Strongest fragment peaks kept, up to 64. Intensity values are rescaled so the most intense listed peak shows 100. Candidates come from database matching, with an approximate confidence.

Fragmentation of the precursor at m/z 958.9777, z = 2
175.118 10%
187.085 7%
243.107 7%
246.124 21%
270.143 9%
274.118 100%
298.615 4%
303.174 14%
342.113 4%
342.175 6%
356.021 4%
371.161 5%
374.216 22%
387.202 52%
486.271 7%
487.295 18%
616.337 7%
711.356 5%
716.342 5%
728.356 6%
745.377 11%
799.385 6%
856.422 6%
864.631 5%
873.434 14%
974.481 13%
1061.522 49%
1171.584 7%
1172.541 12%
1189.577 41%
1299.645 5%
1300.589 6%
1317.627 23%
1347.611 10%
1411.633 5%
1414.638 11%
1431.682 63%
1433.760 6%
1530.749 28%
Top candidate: SWIVNQQSTQEELAQR
Estimated confidence: 0.99
Chemical formula: C81H129N25O29; Bonds covered: 14 of 15; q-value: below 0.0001; Protein's organism: Bacillus atrophaeus; Observed mass: 1915.941 Da
Ions assigned: 175.118 = y(1), 303.174 = y(2), 374.216 = y(3), 487.295 = y(4), 616.337 = y(5), 745.377 = y(6), 873.434 = y(7), 974.481 = y(8), 1061.522 = y(9), 1189.577 = y(10), 1317.627 = y(11), 1431.682 = y(12), 716.342 = y(12)^2, 1530.749 = y(13), 274.118 = b(2), 387.202 = b(3), 486.271 = b(4), 856.422 = b(7), 728.356 = y(6)-NH3, 1171.584 = y(10)-H2O, 1172.541 = y(10)-NH3, 1299.645 = y(11)-H2O, 1300.589 = y(11)-NH3, 1414.638 = y(12)-NH3, 711.356 = b(6)-NH3, 246.124 = a(2), 243.107 = int NQ, 342.175 = int VNQ

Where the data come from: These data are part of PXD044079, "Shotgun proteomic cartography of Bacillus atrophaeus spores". In terms of species, the sample is from Bacillus atrophaeus ATCC 9372. The protease here was trypsin. MS used: Q Exactive HF.